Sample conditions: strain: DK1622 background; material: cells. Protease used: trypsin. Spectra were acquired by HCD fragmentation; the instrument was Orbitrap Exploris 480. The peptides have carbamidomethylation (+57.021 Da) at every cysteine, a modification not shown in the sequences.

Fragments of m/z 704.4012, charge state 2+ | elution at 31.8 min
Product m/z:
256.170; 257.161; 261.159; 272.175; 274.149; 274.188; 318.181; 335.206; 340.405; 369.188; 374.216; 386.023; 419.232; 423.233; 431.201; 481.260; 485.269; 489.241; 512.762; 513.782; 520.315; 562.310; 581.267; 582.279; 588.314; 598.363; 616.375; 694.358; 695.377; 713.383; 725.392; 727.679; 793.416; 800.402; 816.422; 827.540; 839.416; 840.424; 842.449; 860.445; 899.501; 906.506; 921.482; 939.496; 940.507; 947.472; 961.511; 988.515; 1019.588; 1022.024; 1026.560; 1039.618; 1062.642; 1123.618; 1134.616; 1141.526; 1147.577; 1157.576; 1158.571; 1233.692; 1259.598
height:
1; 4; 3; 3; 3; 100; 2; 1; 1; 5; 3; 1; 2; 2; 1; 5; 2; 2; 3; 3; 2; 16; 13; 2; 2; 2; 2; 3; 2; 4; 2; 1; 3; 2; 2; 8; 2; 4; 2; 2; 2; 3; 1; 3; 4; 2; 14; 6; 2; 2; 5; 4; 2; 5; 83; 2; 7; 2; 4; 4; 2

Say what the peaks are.
* 274.19 = y2 +VR
* 827.54 = y7
* 1039.62 = y9 +PD
* 520.32 = y9^2+
* 598.36 = y10^2+ +R
* 369.19 = b3 +(pyro)-QTR
* 581.27 = b5 +PD
* 694.36 = b6 +L
* 793.42 = b7 +V
* 906.51 = b8 +L
* 1019.59 = b9 +L
* 1134.62 = b10 +D
* 1233.69 = b11 +V
* 257.16 = y2-NH3
* 485.27 = y4-NH3

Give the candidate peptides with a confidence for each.
#1 (pyro)-QTRPDLVLLDVR 99%
Another precursor seems to contribute: KVQELDFQPPLDIVDGAAR/3 at m/z 704.37, with y4 374.22, y5 489.24, y6 588.31, b6 713.38, y8 816.42, b8 988.52, y10 1026.56, y11 1123.62